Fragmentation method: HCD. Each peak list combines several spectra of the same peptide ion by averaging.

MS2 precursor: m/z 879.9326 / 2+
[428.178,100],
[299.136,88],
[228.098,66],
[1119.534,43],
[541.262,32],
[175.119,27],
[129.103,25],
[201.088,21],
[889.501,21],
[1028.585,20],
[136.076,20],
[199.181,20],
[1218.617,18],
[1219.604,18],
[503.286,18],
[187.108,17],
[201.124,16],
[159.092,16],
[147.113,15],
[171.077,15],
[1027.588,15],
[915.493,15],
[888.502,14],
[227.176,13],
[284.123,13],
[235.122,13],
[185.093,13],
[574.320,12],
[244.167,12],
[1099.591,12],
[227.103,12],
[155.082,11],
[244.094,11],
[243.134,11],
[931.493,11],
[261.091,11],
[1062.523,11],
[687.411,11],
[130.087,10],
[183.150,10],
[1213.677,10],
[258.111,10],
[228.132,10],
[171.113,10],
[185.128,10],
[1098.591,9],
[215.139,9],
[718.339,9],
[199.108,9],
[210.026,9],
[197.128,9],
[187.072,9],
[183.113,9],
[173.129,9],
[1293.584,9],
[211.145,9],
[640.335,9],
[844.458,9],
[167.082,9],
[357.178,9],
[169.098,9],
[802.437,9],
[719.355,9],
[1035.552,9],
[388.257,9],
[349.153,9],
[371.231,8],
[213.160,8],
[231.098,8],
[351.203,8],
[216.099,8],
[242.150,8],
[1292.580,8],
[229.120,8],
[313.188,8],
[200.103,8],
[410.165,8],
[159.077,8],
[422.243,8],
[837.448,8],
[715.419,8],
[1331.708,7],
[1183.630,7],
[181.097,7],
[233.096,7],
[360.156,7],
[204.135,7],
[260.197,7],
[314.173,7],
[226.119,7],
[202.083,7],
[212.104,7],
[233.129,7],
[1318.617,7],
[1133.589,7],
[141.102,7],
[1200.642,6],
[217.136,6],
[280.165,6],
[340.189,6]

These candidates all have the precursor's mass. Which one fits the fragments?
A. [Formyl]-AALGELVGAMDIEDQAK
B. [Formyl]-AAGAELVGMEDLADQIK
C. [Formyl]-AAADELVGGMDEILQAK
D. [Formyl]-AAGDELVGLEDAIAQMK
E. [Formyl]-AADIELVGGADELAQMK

Answer: B ([Formyl]-AAGAELVGMEDLADQIK). The matched b and y ions number 2 for A, 18 for B, 2 for C, 3 for D and 3 for E.

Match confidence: confident, 99%
Annotated peaks:
m/z 129.103: y1-H2O+
m/z 130.087: y1-NH3+
m/z 147.113: y1+
m/z 171.077: b2+
m/z 200.103: a3+
m/z 228.098: b3+
m/z 258.111: int GAE
m/z 260.197: y2+
m/z 299.136: b4+
m/z 314.173: int AEL
m/z 357.178: int DQI
m/z 371.231: y3-NH3+
m/z 388.257: y3+
m/z 410.165: b5-H2O+
m/z 428.178: b5+
m/z 503.286: y4+
m/z 541.262: b6+
m/z 574.320: y5+
m/z 640.335: b7+
m/z 687.411: y6+
m/z 802.437: y7+
m/z 931.493: y8+
m/z 1062.523: y9+
m/z 1119.534: y10+
m/z 1218.617: y11+
m/z 1219.604: y11+ iso1
m/z 1331.708: y12+